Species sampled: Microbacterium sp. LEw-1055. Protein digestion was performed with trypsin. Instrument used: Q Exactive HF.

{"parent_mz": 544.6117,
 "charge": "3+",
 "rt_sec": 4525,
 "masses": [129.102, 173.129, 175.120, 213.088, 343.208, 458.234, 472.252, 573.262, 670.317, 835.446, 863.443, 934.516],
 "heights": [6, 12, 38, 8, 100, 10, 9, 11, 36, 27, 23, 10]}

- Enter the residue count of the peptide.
  It contains 14 residues.

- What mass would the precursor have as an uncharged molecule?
  1630.813 Da, where the mass equals 3 times (m/z − 1.00728).

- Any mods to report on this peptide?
  No modification to report.

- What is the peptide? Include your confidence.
  SLDRFPFVPDDPAR
Estimated confidence: 99%
Lower-ranked matches: none

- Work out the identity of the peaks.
  343.208 y3, 175.120 y1, 670.317 y6, 835.446 a7, 863.443 b7, 173.129 a2, 573.262 y5, 458.234 y4, 472.252 b4, 213.088 PD internal

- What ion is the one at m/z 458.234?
  m/z 458.234, ion y4, the last 4 residues (DPAR), charge 1+.

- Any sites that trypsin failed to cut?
  Cleavage did not occur after R4; the total is 1.

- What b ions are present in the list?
  b4 and b7.